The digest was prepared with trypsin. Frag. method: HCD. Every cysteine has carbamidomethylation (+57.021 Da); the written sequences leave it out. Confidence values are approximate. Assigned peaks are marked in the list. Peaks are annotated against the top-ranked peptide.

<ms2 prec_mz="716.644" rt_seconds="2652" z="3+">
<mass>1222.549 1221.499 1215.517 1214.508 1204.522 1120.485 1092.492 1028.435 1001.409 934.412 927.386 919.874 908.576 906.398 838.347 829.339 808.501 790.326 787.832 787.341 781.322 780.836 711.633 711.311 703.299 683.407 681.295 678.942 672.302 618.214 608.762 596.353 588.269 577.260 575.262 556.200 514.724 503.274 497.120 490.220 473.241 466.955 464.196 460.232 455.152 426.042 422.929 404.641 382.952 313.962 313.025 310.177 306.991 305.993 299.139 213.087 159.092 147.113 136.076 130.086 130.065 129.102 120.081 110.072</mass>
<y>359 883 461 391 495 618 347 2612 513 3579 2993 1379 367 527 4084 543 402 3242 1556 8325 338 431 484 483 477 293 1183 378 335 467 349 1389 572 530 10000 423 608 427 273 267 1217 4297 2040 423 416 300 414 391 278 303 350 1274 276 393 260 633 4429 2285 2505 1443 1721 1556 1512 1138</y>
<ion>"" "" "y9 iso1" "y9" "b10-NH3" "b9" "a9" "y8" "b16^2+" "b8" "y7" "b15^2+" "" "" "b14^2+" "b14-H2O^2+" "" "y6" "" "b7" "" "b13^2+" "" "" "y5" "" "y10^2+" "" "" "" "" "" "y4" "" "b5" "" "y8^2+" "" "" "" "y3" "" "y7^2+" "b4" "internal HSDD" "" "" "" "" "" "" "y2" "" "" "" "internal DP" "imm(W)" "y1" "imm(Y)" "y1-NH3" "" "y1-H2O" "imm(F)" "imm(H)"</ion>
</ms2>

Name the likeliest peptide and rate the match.
RTMADPDFWTHSDDYYK
Reliability: high, 99%

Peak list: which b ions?
b4, b5, b7, b8, b9, b13, b14, b15 and b16.

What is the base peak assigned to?
For m/z 575.262, the assignment is b5: the first 5 residues (RTMAD), charge 1+.

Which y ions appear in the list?
y1, y2, y3, y4, y5, y6, y7, y8, y9 and y10.

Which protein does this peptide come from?
E3 ubiquitin-protein ligase Praja-1 (PJA1, Q8NG27), residues 343 to 359.